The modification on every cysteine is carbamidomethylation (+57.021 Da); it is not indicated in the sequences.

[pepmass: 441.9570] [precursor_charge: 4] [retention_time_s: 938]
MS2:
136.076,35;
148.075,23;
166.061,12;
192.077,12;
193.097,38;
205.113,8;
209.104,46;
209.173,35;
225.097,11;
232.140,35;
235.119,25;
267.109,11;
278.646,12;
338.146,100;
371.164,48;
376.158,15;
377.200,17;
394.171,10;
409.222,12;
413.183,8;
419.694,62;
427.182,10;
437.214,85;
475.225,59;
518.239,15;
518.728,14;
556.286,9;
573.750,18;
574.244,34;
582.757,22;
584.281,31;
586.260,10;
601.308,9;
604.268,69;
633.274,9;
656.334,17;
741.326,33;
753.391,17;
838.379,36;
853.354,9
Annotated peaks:
- 232.140: y2 +GR
- 475.225: y5 +GGE
- 604.268: y6 +E
- 741.326: y7 +H
- 371.164: y7++
- 838.379: y8 +P
- 419.694: y8++
- 209.104: b2 +AH
- 338.146: b3 +E
- 437.214: b4 +V
- 584.281: b5 +F
- 586.260: y6-H2O
- 518.239: y10-H2O++
- 518.728: y10-NH3++
- 582.757: y11-NH3++
- 409.222: a4
- 556.286: a5
- 235.119: int PH
- 267.109: int HE
Peptide: AHEVFQNTPHEGGEGR
Certainty: 0.99
PTMs: none; Elemental formula: C74H109N25O26; Theoretical neutral mass: 1763.7976 Da; Error: +0.8 ppm; Bond coverage: 9 of 15; Observed mass: 1763.799 Da; Order not fixed by the main ion series: A1-H2, Q6-T8, G12-E14, G15-R16

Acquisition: The sample was taken from Toxoplasma gondii GT1. The study characterises Daughter Cell Scaffold proteins (DCS1, DCS2, PP2A-B2/DCS3) needed for cytokinetic abscission in Toxoplasma gondii tachyzoites. HA-tagged auxin-degradable strains and the parental Tir1 strain were used in anti-HA co-immunoprecipitations, with input and bound fractions analysed by mass spectrometry to find interacting partners. Conditions of this sample: material: tachyzoites. The peptides result from digestion with trypsin. Acquisition was done on Q Exactive.